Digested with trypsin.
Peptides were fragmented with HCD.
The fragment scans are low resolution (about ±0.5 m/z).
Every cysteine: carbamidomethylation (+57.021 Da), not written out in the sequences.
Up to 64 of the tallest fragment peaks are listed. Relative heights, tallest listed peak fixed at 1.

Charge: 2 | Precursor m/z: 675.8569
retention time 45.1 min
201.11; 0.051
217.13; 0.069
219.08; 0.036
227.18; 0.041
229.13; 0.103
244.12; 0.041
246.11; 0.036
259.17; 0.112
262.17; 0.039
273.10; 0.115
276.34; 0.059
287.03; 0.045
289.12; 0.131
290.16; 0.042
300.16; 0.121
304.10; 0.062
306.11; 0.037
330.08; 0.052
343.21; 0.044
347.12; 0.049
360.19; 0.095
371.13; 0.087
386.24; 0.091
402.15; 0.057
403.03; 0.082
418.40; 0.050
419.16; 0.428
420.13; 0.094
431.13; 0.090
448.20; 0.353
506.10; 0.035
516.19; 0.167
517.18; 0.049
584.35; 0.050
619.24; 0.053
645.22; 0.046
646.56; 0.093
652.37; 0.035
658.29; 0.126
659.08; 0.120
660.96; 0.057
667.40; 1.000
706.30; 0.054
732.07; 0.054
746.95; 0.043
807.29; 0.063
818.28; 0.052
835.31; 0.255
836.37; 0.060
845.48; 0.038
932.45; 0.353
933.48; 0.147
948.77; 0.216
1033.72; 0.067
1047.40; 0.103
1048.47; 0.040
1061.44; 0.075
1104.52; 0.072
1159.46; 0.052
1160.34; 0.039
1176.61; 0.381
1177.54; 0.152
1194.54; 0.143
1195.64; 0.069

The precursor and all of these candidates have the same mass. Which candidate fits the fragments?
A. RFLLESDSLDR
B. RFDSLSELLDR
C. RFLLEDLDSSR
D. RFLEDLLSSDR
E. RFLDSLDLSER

B

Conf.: high, 99%
Matched peaks: 273.10 y2-NH3+ | 287.03 b2-NH3+ | 304.10 b2+ | 386.24 y3-NH3+ | 402.15 b3-NH3+ | 403.03 y3+ | 419.16 b3+ | 420.13 b3+ iso1 | 506.10 b4+ | 516.19 y4+ | 517.18 y4+ iso1 | 619.24 b5+ | 645.22 y5+ | 706.30 b6+ | 818.28 b7-NH3+ | 835.31 b7+ | 836.37 b7+ iso1 | 845.48 y7+ | 932.45 y8+ | 933.48 y8+ iso1 | 1047.40 y9+ | 1048.47 y9+ iso1 | 1061.44 b9+ | 1159.46 b10-NH3+ | 1160.34 b10-NH3+ iso1 | 1176.61 b10+ | 1177.54 b10+ iso1 | 1194.54 y10+ | 1195.64 y10+ iso1